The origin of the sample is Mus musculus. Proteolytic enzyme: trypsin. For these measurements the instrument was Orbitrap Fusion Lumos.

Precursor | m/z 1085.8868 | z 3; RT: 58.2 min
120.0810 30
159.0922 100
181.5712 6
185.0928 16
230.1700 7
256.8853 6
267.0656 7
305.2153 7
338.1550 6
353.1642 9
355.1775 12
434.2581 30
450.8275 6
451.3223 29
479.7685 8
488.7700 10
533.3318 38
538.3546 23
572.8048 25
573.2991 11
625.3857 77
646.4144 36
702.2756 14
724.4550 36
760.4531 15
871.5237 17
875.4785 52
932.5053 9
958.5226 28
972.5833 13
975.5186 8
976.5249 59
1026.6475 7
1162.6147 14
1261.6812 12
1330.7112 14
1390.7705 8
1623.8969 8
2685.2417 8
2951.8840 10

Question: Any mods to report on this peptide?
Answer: Yes, the following: a TMTpro tag on the N-terminus and a TMTpro tag on K23.

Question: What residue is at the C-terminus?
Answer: Residue: lysine (K).

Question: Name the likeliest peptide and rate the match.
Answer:
1. [+304.2071]-EVLNDTWVSFPSWSEDSTFVSSK[+304.2071] 0.99

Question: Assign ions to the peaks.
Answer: 451.3223 = y1, 538.3546 = y2, 625.3857 = y3, 724.4550 = y4, 871.5237 = y5, 972.5833 = y6, 434.2581 = b1, 533.3318 = b2, 646.4144 = b3, 760.4531 = b4, 875.4785 = b5, 976.5249 = b6, 1162.6147 = b7, 1261.6812 = b8, 958.5226 = b6-18, 1330.7112 = b9-18, 185.0928 = int. PS, 702.2756 = int. PSWSED, 120.0810 = imm. F, 159.0922 = imm. W, 305.2153 = cleaved tag

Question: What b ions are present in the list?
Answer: b1, b2, b3, b4, b5, b6, b7 and b8.